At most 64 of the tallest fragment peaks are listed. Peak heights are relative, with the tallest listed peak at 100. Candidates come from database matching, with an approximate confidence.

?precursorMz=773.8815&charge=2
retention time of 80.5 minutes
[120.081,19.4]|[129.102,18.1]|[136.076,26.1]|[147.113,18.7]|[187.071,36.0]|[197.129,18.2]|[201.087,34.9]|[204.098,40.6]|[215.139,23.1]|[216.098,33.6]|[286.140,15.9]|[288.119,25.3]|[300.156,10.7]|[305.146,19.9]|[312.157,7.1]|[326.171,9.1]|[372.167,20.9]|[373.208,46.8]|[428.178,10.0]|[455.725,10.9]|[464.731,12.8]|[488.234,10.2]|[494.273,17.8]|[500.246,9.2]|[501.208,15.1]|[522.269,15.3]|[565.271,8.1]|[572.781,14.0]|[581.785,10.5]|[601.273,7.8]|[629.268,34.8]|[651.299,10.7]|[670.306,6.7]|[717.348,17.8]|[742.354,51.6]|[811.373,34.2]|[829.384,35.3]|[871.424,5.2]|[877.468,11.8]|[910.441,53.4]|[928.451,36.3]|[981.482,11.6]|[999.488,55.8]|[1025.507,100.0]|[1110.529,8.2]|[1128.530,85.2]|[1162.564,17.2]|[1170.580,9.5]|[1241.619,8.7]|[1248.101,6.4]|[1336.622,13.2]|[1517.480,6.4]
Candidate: IPTNDELLYDPEK
P(correct): 90%
Cleavages seen: 7 of 12; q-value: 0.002; From protein: E2F-associated phosphoprotein (EAPP, Q56P03); Species: Homo sapiens; Neutral mass: 1545.748 Da
Ions assigned: 373.208 y3 | 136.076 Imm-Y | 147.113 y1 | 129.102 y1-H2O | 717.348 y12 2+ | 1336.622 y11 | 877.468 y7 | 651.299 y5 | 488.234 y4 | 670.306 b6

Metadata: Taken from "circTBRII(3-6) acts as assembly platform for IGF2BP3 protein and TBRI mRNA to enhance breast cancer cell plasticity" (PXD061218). The sample material stems from Homo sapiens. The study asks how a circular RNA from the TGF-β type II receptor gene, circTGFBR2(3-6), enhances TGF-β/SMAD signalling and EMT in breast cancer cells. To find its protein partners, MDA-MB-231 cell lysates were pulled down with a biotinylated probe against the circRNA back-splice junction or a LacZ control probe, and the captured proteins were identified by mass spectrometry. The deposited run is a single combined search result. Sample conditions: strain: MDA-MB-231; material: cell lysate; extract: RNA pull-down with biotinylated antisense probe, on-bead tryptic digest. The enzyme used for digestion was trypsin. Measured on Orbitrap Exploris 480 (HCD).